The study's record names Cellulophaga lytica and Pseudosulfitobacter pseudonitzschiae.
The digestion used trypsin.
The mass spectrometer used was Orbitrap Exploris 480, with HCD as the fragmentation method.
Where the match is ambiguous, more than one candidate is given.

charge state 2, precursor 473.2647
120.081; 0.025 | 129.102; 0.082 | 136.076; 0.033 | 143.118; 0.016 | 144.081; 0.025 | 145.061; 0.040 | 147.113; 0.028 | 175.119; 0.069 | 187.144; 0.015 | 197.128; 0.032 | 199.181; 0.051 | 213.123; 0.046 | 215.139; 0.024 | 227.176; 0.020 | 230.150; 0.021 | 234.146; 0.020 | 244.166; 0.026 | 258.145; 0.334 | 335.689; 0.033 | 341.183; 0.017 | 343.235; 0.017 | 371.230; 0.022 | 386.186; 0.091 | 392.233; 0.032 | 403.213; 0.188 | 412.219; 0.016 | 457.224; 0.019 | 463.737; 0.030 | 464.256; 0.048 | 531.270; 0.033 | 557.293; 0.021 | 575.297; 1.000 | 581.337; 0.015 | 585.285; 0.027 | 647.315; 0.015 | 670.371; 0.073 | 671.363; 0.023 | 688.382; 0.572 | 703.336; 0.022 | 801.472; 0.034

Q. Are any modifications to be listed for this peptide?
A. The answer is no.

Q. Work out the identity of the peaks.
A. 175.12 y1 +R, 403.21 y3 +PM, 575.30 y5 +TA, 688.38 y6 +L, 801.47 y7 +L, 145.06 b2 +SG, 258.15 b3 +L, 371.23 b4 +L, 386.19 y3-NH3, 457.22 y4-NH3, 557.29 y5-H2O, 670.37 y6-H2O, 335.69 y6-H2O 2+, 392.23 y7-H2O 2+, 230.15 a3, 343.24 a4, 464.26 parent-H2O 2+, 187.14 int(LT-CO), 197.13 int(LT-H2O), 199.18 int(LL-CO), 215.14 int(LT), 227.18 int(LL)

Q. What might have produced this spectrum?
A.
#1 SGLLTAPMR, 99%

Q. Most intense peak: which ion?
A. What appears at m/z 575.297 is y5, namely the last 5 residues (TAPMR), charge 1+.

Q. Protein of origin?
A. Holliday junction branch migration complex subunit RuvB (ruvB, F0RCJ1, Cellulophaga lytica), residues 164 to 172.

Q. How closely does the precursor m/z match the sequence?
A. A theoretical m/z of 473.2629 puts the error at +3.7 ppm.

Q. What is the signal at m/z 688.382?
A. m/z 688.382 represents y6, namely the last 6 residues (LTAPMR), charge 1+.